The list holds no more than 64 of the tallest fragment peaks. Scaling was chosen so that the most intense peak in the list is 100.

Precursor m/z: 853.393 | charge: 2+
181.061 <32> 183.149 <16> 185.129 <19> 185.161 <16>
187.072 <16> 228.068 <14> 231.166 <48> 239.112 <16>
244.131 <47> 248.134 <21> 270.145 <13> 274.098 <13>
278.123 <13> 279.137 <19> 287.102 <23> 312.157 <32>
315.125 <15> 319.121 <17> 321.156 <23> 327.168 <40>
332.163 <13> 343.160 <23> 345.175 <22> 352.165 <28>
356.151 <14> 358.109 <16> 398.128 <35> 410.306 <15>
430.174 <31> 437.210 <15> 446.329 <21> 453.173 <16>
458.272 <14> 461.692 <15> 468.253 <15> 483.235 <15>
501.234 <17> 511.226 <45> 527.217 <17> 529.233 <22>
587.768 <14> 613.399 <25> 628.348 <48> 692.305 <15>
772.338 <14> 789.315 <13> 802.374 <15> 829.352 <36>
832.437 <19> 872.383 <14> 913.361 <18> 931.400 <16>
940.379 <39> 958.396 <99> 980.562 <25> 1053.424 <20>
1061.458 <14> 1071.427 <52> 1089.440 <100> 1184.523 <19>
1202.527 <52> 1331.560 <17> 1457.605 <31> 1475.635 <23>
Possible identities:
* EGNDLYHEMIESGVI 99%
Modified residues: none
Theoretical neutral mass: 1704.7665 Da
Matched intensity: 48%
Source protein: ATP synthase F(1) complex catalytic subunit beta, mitochondrial (Atp5f1b, P56480)
Taxon: Mus musculus
Observed mass: 1704.771 Da
Order not fixed by the main ion series: E1-G2, N3-L5, S12-G13, V14-I15
Annotation: {"b9": 1089.44, "b8": 958.40, "b10": 1202.53, "b9-H2O": 1071.43, "y2": 231.17, "internal SGV": 244.13, "b5-H2O": 511.23, "b8-H2O": 940.38, "b7": 829.35, "b4-H2O": 398.13, "internal YHE": 430.17, "b13-H2O": 1457.61, "internal GND": 287.10, "b13": 1475.64, "b5": 529.23, "b10-H2O": 1184.52, "b11": 1331.56, "a5": 501.23, "b2": 187.07, "b6": 692.31}

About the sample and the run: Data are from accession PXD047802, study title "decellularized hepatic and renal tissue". Derived from Mus musculus. enzyme=trypsin. The mass spectrometer was impact II.